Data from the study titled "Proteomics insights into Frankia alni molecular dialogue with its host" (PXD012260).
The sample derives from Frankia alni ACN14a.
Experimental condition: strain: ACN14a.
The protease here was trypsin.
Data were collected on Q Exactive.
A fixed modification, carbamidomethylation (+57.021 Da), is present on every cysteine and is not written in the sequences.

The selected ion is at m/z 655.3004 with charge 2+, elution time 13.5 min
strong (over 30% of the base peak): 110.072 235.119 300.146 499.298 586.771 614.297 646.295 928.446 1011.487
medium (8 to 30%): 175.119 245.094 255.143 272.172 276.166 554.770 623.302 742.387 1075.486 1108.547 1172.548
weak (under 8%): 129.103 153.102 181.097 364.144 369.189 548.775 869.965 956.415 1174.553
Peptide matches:
1. HPM(+15.99)GEGADLNPR	almost certain, 99%
PTMs: oxidation on M3; Formula: C53H84N18O19S; Theoretical neutral mass: 1308.5881 Da; Precursor mass error: -1.4 ppm; Matched intensity: 73%; Cleavages seen: 7 of 11; Taxon: Frankia alni
Annotation: y1 (175.119), y2 (272.172), y4 (499.298), y7 (742.387), y9 (928.446), y10 (1075.486), y11 (1172.548), y11^2 (586.771), b2 (235.119), y2-NH3 (255.143), y3-NH3 (369.189), y10-CH4SO (1011.487), y11-CH4SO^2 (554.770), b3-H2O (364.144), precursor-CH4SO^2 (623.302), precursor-H2O^2 (646.295), internal PM(+15.99) (245.094), immonium H (110.072)